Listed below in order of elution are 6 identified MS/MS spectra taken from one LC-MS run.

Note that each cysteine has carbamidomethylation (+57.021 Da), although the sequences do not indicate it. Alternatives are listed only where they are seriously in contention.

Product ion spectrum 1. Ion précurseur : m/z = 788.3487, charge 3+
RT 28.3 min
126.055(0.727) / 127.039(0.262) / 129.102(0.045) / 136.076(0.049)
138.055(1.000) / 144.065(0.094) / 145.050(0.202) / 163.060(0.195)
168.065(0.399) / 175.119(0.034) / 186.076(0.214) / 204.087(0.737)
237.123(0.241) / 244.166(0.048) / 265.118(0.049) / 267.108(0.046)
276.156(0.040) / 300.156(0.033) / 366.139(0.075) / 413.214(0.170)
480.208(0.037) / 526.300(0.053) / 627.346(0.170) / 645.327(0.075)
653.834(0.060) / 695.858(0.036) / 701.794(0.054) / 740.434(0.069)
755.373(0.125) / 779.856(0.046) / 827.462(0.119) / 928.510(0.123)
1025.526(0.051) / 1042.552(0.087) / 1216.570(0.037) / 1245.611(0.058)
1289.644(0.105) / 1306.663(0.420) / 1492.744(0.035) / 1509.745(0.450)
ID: TYN(HexNAc2Hex4)TSITIHEK with an M+2 precursor (confidence 0.90)
Matched intensity: 72%
Assignments:
* 129.102 = y1-18
* 136.076 = immonium Y
* 138.055 = ox HexNAc fragment
* 144.065 = ox HexNAc fragment
* 168.065 = ox HexNAc-2H2O
* 186.076 = ox HexNAc-H2O
* 204.087 = ox HexNAc
* 237.123 = a2
* 265.118 = b2
* 267.108 = int. HE
* 276.156 = y2
* 366.139 = ox HexHexNAc
* 413.214 = y3
* 480.208 = b4
* 526.300 = y4
* 627.346 = y5
* 653.834 = Y0(2+)
* 740.434 = y6
* 755.373 = Y1(2+)
* 827.462 = y7
* 928.510 = y8
* 1025.526 = y9-17
* 1042.552 = y9
* 1306.663 = Y0
* 1509.745 = Y1

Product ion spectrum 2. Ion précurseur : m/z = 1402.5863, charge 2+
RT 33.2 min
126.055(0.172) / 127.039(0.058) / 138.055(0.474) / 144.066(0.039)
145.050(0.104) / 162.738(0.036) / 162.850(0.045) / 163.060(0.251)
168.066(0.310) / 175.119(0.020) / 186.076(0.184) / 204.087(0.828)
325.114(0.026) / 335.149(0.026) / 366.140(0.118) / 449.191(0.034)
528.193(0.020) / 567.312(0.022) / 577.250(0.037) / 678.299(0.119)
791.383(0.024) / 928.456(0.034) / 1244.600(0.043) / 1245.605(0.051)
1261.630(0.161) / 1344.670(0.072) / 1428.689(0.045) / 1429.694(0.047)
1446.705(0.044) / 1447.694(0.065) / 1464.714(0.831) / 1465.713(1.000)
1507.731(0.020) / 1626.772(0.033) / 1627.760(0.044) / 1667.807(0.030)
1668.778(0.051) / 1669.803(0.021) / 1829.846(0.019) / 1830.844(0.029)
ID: GLVSN(HexNAc2Hex7)ITQNCR with an M+2 precursor (confidence 0.90)
Matched intensity: 77%
Assignments:
* 138.055 = ox HexNAc fragment
* 144.066 = ox HexNAc fragment
* 168.066 = ox HexNAc-2H2O
* 175.119 = y1
* 186.076 = ox HexNAc-H2O
* 204.087 = ox HexNAc
* 335.149 = y2
* 366.140 = ox HexHexNAc
* 449.191 = y3
* 528.193 = ox Hex2HexNAc
* 567.312 = b6-17
* 577.250 = y4
* 678.299 = y5
* 791.383 = y6
* 1261.630 = Y0
* 1464.714 = Y1
* 1465.713 = Y1 iso1
* 1829.846 = Y3
* 1830.844 = Y3 iso1

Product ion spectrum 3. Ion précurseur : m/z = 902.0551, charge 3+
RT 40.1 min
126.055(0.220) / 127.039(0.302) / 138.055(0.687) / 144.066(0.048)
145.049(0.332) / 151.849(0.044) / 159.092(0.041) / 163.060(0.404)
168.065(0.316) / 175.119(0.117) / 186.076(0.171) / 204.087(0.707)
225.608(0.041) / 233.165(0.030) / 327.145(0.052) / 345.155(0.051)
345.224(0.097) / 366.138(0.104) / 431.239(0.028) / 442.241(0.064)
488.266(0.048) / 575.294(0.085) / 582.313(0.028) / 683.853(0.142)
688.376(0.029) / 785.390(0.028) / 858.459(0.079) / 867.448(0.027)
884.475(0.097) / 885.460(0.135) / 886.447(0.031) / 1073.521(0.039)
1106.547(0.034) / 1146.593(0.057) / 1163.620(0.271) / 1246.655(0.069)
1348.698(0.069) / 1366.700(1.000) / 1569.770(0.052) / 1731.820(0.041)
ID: IFTN(HexNAc2Hex7)ISGHFK (confidence 0.90)
Error: +0.5 ppm
Matched intensity: 64%
Assignments:
* 138.055 = ox HexNAc fragment
* 144.066 = ox HexNAc fragment
* 168.065 = ox HexNAc-2H2O
* 186.076 = ox HexNAc-H2O
* 204.087 = ox HexNAc
* 233.165 = a2
* 366.138 = ox HexHexNAc
* 431.239 = y3
* 488.266 = y4
* 575.294 = y5
* 582.313 = Y0(2+)
* 683.853 = Y1(2+)
* 688.376 = y6
* 785.390 = y7-17
* 885.460 = y8-18
* 886.447 = y8-17
* 1163.620 = Y0
* 1366.700 = Y1
* 1569.770 = Y2
* 1731.820 = Y3

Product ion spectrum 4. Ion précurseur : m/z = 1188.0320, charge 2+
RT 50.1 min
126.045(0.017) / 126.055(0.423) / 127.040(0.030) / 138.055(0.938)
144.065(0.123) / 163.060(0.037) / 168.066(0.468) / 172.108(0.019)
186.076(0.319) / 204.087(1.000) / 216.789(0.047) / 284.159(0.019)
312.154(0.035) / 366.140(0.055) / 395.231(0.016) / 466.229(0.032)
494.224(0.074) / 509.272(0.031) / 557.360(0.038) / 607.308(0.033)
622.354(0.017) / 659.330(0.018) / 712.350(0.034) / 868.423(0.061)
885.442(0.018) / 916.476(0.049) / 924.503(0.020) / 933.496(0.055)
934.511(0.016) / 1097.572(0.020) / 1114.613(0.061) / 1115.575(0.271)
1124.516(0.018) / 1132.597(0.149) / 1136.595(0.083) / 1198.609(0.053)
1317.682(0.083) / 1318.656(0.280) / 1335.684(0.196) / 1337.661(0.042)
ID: QAPDVLNFTK, glycosylated (about 1241 Da of glycan, composition uncertain), taking the precursor as the M+1 isotope peak (confidence 0.90)
Assignments:
* 138.055 = ox HexNAc fragment
* 144.065 = ox HexNAc fragment
* 168.066 = ox HexNAc-2H2O
* 172.108 = a2
* 186.076 = ox HexNAc-H2O
* 204.087 = ox HexNAc
* 312.154 = int. PDV
* 366.140 = ox HexHexNAc
* 395.231 = y3
* 494.224 = b5-17
* 509.272 = y4
* 607.308 = b6-17
* 622.354 = y5
* 868.423 = b8-17
* 885.442 = b8
* 916.476 = y8-17
* 933.496 = y8
* 1132.597 = Y0
* 1335.684 = Y1

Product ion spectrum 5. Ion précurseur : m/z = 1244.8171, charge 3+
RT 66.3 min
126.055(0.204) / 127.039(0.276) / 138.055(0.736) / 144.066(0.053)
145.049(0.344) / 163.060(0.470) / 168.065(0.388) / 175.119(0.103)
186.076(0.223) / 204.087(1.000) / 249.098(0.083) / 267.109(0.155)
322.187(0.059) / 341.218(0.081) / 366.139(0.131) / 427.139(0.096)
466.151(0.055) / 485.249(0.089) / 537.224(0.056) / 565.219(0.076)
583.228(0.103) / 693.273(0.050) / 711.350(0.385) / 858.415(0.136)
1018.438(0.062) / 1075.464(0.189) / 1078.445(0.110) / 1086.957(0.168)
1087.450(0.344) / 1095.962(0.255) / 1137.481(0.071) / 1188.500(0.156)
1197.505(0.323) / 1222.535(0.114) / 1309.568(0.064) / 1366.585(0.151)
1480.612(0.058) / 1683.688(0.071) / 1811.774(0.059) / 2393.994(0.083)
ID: EHCGVQN(HexNAc2Hex7)GSFGCFPEYFR with an M+1 precursor (confidence 0.90)
Matched intensity: 68%
Assignments:
* 138.055 = ox HexNAc fragment
* 144.066 = ox HexNAc fragment
* 168.065 = ox HexNAc-2H2O
* 175.119 = y1
* 186.076 = ox HexNAc-H2O
* 204.087 = ox HexNAc
* 249.098 = b2-18
* 267.109 = b2
* 322.187 = y2
* 366.139 = ox HexHexNAc
* 427.139 = b3
* 466.151 = b4-18
* 485.249 = y3
* 565.219 = b5-18
* 583.228 = b5
* 693.273 = b6-18
* 711.350 = y5
* 858.415 = y6
* 1018.438 = y7
* 1075.464 = y8
* 1095.962 = Y0(2+)
* 1197.505 = Y1(2+)
* 1222.535 = y9
* 1309.568 = y10
* 1366.585 = y11
* 2393.994 = Y1

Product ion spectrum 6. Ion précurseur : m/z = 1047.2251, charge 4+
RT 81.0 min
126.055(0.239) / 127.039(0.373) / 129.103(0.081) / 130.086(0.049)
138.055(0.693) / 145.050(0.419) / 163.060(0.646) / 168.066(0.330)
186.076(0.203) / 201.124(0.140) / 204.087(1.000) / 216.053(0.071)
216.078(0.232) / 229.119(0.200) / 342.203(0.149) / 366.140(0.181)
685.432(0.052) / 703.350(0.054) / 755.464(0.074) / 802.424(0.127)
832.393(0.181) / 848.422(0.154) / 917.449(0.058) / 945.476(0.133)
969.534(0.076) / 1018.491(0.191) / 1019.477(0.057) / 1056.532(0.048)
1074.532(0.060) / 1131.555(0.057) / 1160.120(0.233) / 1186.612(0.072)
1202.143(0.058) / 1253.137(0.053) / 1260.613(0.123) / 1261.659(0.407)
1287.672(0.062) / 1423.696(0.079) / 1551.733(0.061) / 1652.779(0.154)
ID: KITIEVAN(HexNAc2Hex9)YTLQLEQNQWK with an M+2 precursor (confidence 0.90)
Matched intensity: 56%
Assignments:
* 129.103 = y1-18
* 130.086 = y1-17
* 138.055 = ox HexNAc fragment
* 168.066 = ox HexNAc-2H2O
* 186.076 = ox HexNAc-H2O
* 201.124 = int. EV-28
* 204.087 = ox HexNAc
* 229.119 = int. EV
* 342.203 = int. IEV
* 366.140 = ox HexHexNAc
* 703.350 = y5
* 755.464 = b7
* 832.393 = y6
* 945.476 = y7
* 1160.120 = Y0(2+)
* 1186.612 = y9
* 1261.659 = Y1(2+)
* 1287.672 = y10

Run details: Biological source: Mus musculus. Recorded for this sample: material: prostate; treatment: untreated; time: 8 weeks. Proteins were cut into peptides with trypsin. For these measurements the instrument was Q Exactive and fragmentation was done by HCD.